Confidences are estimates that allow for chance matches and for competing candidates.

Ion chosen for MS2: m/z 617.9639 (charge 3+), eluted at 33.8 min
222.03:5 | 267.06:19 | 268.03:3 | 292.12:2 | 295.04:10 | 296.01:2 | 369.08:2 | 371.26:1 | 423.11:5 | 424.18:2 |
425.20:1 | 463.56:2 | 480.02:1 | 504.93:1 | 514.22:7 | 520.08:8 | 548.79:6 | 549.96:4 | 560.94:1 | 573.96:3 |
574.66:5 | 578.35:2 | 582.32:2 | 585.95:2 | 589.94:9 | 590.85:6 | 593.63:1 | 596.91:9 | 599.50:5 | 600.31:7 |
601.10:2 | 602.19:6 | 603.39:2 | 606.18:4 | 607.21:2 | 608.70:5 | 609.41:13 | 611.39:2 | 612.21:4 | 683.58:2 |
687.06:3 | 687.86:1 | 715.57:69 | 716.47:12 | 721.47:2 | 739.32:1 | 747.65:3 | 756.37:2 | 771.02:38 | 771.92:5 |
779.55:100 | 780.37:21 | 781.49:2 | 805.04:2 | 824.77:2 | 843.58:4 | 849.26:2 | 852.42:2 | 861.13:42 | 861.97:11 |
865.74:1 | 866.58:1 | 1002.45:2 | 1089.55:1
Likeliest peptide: MYQGEFGLNM[Oxidation]KLGYGK 0.99
Modified residues: oxidation on M10
Share of listed intensity explained: 53%
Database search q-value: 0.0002
Neutral mass: 1850.870 Da
Order taken from the database: G7-Y14, G15-K16
Marked peaks:
267.06	a2
295.04	b2
423.11	b3
548.79	y10(2+)
609.41	b5
687.06	y12(2+)
715.57	y13(2+)
779.55	y14(2+)
824.77	b14(2+)
861.13	y15(2+)

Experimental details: Experimental condition: run type: standard; material: synthetic tryptic peptide pool. The peptide ions were fragmented by CID; the mass spectrometer was Orbitrap Fusion ETD. MS2 resolution: low (0.5 m/z tolerance). Material: synthetic peptides.